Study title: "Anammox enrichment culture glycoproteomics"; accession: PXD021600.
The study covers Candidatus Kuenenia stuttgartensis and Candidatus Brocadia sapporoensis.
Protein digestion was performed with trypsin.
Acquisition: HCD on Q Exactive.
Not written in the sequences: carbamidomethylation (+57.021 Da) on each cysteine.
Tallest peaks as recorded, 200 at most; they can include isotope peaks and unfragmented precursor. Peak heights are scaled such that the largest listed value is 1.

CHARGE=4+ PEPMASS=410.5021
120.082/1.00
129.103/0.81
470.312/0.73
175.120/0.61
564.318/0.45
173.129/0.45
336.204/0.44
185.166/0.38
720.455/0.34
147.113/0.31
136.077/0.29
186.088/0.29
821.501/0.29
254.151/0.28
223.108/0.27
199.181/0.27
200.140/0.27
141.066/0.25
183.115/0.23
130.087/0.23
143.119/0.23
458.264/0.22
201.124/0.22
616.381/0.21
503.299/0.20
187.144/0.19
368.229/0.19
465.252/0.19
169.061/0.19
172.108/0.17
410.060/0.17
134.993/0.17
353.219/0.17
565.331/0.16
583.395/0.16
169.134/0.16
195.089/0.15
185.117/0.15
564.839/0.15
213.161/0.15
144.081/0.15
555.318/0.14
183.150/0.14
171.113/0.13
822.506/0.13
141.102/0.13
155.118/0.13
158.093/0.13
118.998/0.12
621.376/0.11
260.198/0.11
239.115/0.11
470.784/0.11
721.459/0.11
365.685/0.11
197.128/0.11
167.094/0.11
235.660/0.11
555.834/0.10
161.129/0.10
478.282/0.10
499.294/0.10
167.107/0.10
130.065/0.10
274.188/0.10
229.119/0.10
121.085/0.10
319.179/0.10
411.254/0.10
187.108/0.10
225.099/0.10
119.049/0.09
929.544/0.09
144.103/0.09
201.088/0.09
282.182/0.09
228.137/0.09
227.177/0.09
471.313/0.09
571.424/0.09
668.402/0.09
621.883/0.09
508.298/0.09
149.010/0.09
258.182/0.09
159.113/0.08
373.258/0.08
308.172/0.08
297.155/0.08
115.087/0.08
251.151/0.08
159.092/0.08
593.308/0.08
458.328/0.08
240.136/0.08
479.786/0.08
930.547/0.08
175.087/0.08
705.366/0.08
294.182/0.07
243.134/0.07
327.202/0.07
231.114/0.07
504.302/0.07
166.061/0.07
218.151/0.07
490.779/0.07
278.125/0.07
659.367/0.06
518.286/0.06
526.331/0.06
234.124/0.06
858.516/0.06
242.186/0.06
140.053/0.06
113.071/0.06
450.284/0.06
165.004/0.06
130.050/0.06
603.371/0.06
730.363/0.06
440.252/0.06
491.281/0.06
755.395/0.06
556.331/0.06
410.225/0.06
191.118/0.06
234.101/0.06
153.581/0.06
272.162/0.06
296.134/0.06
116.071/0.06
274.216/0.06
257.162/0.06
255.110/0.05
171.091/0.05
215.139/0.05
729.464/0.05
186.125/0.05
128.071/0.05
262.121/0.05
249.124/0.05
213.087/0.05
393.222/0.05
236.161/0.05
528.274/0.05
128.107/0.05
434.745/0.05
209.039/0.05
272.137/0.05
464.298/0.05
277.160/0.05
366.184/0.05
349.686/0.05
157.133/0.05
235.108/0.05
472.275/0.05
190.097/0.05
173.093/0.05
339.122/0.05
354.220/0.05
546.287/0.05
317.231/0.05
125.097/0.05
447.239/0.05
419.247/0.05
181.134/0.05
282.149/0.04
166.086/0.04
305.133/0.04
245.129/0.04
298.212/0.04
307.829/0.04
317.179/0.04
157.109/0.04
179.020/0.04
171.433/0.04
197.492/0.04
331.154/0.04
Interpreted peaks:
y1 +R: 175.120
y2 +V: 274.188
y3 +V: 373.258
y4 +P: 470.312
y4^2: 235.660
y5 +L: 583.395
y6 +H: 720.455
y7 +T: 821.501
y8^2 +H: 479.786
y9^2 +G: 508.298
y10^2 +L: 564.839
y11^2 +L: 621.376
b2 +AN: 186.088
y1-18: 157.109
y2-17: 257.162
y8-18^2: 470.784
y9-18^2: 499.294
y10-18^2: 555.834
b2-17: 169.061
b3-17: 282.149
a2: 158.093
int GHT-18: 278.125
int GHT: 296.134
int LGH: 308.172
int NIV: 327.202
y4^2 M+1: 236.161
y4 M+1: 471.313
y10-18^2 M+1: 556.331
y11^2 M+1: 621.883
y6 M+1: 721.459
y7 M+1: 822.506
Peptide call: ANIVLLGHTHLPVVR
Estimated confidence: firm, 99%
PTMs: none | Formula: C75H127N23O18 | Bond coverage: 12 of 14 | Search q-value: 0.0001 | Order taken from the database: A1-N2, I3-V4